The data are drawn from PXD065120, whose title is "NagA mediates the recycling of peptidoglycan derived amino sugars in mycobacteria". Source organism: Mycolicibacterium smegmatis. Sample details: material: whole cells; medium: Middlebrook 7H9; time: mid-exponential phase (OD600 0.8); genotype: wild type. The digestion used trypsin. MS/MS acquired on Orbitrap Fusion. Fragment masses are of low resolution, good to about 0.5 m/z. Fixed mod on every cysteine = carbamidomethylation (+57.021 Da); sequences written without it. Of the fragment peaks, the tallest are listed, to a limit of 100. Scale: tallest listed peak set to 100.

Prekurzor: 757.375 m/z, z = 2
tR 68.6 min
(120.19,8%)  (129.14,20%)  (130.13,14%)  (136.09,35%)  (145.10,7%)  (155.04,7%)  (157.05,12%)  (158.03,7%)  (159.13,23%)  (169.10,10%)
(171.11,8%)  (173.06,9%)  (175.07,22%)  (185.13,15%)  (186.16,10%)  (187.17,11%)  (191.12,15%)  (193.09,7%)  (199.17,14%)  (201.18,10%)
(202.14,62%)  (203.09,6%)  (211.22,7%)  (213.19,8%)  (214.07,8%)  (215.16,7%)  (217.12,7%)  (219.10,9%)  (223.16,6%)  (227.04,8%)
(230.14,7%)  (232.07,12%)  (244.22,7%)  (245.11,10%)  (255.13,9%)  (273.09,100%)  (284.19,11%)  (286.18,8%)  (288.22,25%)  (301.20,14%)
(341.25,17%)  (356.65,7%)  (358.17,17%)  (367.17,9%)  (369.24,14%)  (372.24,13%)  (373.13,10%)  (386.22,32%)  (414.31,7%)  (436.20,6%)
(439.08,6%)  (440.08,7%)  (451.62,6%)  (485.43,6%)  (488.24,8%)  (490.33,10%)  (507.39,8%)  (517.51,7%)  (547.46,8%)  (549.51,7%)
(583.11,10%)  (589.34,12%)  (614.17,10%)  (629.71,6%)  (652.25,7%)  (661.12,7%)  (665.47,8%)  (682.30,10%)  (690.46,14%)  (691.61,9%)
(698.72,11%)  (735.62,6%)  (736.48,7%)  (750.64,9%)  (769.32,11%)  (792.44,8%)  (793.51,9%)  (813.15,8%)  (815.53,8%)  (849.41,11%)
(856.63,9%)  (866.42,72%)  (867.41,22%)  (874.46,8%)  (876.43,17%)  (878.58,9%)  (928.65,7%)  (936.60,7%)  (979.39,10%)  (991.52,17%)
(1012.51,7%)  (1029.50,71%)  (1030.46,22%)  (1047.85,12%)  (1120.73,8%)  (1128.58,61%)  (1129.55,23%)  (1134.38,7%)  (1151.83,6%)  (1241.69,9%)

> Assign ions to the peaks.
imm(Y) (136.09), y1-H2O (157.05), imm(W) (159.13), y1 (175.07), b2-NH3 (185.13), b2 (202.14), y2-H2O (214.07), y2 (232.07), a3 (245.11), b3-H2O (255.13), b3 (273.09), y3-H2O (301.20), a4 (358.17), b4-NH3 (369.24), b4 (386.22), b5 (485.43), y6 (769.32), y7-NH3 (849.41), y7 (866.42), y7 M+1 (867.41), y8-NH3 (1012.51), y8 (1029.50), y8 M+1 (1030.46), y9 (1128.58), y9 M+1 (1129.55), y10 (1241.69)

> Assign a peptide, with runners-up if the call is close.
1) SNAIVYPTWYSGR - firm

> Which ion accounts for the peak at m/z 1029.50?
The peak at m/z 1029.50 belongs to y8, i.e. the last 8 residues (YPTWYSGR), charge 1+.

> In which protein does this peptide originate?
Homoserine O-acetyltransferase (MSMEI_6590, I7GG46), residues 61 to 73; the same sequence is also encoded elsewhere (other genes: 1).